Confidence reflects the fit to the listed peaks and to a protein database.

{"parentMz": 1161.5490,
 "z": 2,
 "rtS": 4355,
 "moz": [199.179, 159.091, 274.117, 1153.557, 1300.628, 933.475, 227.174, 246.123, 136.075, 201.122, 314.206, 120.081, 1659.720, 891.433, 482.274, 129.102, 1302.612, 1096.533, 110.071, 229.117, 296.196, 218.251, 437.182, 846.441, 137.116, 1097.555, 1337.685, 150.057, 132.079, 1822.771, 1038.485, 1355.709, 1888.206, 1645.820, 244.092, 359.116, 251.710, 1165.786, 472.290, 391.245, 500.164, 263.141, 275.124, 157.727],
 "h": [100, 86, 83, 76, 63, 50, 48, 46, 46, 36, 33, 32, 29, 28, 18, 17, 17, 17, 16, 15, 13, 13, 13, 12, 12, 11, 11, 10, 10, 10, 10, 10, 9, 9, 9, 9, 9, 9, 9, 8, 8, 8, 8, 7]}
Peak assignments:
150.057 → y1 +M
263.141 → y2 +L
846.441 → y7
933.475 → y8 +S
1096.533 → y9 +Y
1153.557 → y10 +G
1300.628 → y11 +F
1659.720 → y14 +DN[Deamidated]E
1822.771 → y15 +Y
227.174 → b2 +LI
314.206 → b3 +S
296.196 → b3-H2O
482.274 → b4-H2O
199.179 → a2
201.122 → int IS
229.117 → int DL
246.123 → int SW-CO
274.117 → int SW
120.081 → immonium F
136.075 → immonium Y
159.091 → immonium W
Proposed peptides:
1. LISWYDN[Deamidated]EFGYSNRVVDLM	tentative
2. LISWYDNEFGYSNRVVDLM at M+1	tentative
Deamidation and a 13C precursor both add about 1 Da.
Protein match: Glyceraldehyde-3-phosphate dehydrogenase (GAPDH, P04406); Location: 310-328

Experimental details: The specimen is from Homo sapiens. The sample: material: cell lysate; method: SILAC, Q Exactive; silac pair: MCF-10A vs MCF-7. Fragmentation technique: HCD.